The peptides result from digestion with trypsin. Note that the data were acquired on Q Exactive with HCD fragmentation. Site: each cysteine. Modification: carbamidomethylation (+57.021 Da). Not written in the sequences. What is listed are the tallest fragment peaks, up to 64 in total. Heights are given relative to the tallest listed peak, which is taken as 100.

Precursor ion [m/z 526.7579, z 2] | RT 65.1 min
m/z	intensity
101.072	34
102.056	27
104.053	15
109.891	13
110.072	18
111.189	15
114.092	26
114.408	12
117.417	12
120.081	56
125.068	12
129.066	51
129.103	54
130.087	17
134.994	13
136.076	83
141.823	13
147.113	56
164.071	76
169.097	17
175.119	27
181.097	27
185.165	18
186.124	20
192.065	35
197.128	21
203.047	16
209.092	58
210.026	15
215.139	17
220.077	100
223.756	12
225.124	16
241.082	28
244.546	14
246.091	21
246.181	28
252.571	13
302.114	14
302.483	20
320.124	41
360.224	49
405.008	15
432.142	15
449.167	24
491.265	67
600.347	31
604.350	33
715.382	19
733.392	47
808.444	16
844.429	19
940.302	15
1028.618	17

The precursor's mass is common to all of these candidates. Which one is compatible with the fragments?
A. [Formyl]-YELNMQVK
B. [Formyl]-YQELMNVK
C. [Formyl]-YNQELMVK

B, sequence [Formyl]-YQELMNVK.

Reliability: 0.90
Annotated peaks:
imm. Q	101.072
imm. E	102.056
imm. M	104.053
y1-H2O	129.103
y1-NH3	130.087
imm. Y	136.076
y1	147.113
a1	164.071
b1	192.065
int(MN)	246.091
y2	246.181
b2-H2O	302.114
b2	320.124
y3	360.224
b3-NH3	432.142
b3	449.167
y4	491.265
y5	604.350
y6-H2O	715.382
y6	733.392
y7-NH3	844.429